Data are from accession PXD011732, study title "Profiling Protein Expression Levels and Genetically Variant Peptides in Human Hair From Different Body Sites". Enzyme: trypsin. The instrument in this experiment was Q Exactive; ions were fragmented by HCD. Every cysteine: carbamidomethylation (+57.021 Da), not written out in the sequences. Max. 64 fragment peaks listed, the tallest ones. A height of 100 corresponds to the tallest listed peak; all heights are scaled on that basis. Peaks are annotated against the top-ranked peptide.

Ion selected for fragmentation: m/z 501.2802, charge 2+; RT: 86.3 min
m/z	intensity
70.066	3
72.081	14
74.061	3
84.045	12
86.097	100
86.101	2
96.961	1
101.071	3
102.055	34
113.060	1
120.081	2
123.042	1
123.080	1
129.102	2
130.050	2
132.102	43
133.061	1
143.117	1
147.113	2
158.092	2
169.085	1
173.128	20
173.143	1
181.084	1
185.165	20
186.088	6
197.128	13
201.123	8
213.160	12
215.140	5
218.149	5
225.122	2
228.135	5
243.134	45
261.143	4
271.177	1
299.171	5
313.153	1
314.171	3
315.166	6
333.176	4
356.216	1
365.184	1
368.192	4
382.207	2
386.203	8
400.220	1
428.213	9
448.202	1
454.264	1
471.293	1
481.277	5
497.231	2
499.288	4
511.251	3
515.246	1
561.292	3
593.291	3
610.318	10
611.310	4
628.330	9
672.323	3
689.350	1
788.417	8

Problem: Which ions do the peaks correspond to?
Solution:
132.10  y1+
261.14  y2+
201.12  b2+
315.17  b3+
386.20  b4+
499.29  b5+
628.33  b6+
243.13  y2-H2O+
356.22  y3-H2O+
368.19  b4-H2O+
481.28  b5-H2O+
610.32  b6-H2O+
74.06  a1+
173.13  a2+
471.29  a5+
158.09  internal NA-CO
186.09  internal NA
299.17  internal NAL
314.17  internal ALE
428.21  internal NALE
72.08  V immonium
84.05  E-H2O immonium
86.10  L/I immonium
102.06  E immonium

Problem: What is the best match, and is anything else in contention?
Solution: TVNALEIEL (high)